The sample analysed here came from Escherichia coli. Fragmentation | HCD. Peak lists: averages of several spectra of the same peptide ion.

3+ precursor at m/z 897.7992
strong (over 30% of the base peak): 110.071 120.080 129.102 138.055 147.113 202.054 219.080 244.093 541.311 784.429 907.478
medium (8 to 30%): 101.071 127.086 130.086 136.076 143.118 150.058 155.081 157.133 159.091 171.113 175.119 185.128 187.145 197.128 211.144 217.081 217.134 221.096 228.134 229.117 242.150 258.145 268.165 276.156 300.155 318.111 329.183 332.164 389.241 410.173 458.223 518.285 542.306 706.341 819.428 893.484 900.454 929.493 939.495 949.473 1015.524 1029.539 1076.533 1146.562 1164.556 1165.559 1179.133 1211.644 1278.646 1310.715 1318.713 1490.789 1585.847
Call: AMLQDIA[Trimethyl]TLTGGTVISEEIGMELEK
Certainty: 0.90
Other candidates: none
Mods: trimethylation on A7
Molecular formula: C116H199N27O41S2
Intensity explained: 17%
Protein: Chaperonin GroEL (groEL, P0A6F5)
Protein positions: 287-311
Taxon: Escherichia coli
Annotation:
m/z 147.11: y1
m/z 276.16: y2
m/z 389.24: y3
m/z 518.29: y4
m/z 706.34: y6
m/z 819.43: y7
m/z 1164.56: y10
m/z 129.10: y1-H2O
m/z 130.09: y1-NH3
m/z 258.15: y2-H2O
m/z 101.07: imm Q